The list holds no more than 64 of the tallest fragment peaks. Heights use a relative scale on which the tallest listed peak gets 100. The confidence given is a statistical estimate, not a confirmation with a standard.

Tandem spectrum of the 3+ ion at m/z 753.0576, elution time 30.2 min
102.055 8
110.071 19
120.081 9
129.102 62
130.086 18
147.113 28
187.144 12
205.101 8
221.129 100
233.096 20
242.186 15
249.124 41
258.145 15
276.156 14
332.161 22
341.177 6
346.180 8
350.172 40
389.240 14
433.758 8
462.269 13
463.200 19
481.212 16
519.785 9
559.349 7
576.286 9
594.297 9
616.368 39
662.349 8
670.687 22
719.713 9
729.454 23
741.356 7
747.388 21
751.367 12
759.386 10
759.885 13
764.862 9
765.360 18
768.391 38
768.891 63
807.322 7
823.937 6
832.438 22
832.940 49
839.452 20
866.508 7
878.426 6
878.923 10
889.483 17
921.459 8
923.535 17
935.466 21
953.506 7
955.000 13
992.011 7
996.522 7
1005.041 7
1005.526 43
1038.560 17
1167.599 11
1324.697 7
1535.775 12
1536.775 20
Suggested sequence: TFTMIKPDGVEN[Deamidated]GHIGGILEK
Confidence: 99%
Modified residues: deamidation on N12; Matched intensity: 75%; Cleavages seen: 17 of 20; Source protein: Nucleoside diphosphate kinase (ndk, F0RH61)
Peaks accounted for: [(221.129, "a2"), (768.891, "y15 2+ M+1"), (129.102, "y1-H2O"), (249.124, "b2"), (350.172, "b3"), (616.368, "y6"), (768.391, "y15 2+"), (147.113, "y1"), (729.454, "y7"), (832.438, "y16 2+"), (332.161, "b3-H2O"), (747.388, "p-NH3 3+"), (233.096, "int. TM"), (1536.775, "y15 M+1"), (463.200, "b4-H2O"), (110.071, "imm. H"), (130.086, "y1-NH3"), (923.535, "y9"), (1038.560, "y10"), (481.212, "b4"), (258.145, "y2-H2O"), (242.186, "int. IK"), (389.240, "y3"), (276.156, "y2"), (462.269, "y9 2+"), (759.885, "y15-NH3 2+"), (1535.775, "y15"), (1167.599, "y11"), (878.923, "b17 2+ M+1"), (759.386, "y15-H2O 2+"), (519.785, "y10 2+"), (764.862, "b14 2+"), (576.286, "b5-H2O"), (120.081, "imm. F"), (594.297, "b5"), (662.349, "y13 2+"), (433.758, "y8 2+"), (205.101, "int. TM-CO"), (102.055, "imm. E"), (346.180, "int. TMI"), (559.349, "y5"), (866.508, "y8"), (996.522, "y19-NH3 2+"), (878.426, "b17 2+")]

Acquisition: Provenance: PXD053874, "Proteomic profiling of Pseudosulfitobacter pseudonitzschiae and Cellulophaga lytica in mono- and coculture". Species in the dataset: Cellulophaga lytica and Pseudosulfitobacter pseudonitzschiae. Recorded for this sample: material: cells from agar colonies; medium: RMAR agar (1.2% agar). Protease used: trypsin. Fragment spectra were generated by HCD and measured on Orbitrap Exploris 480.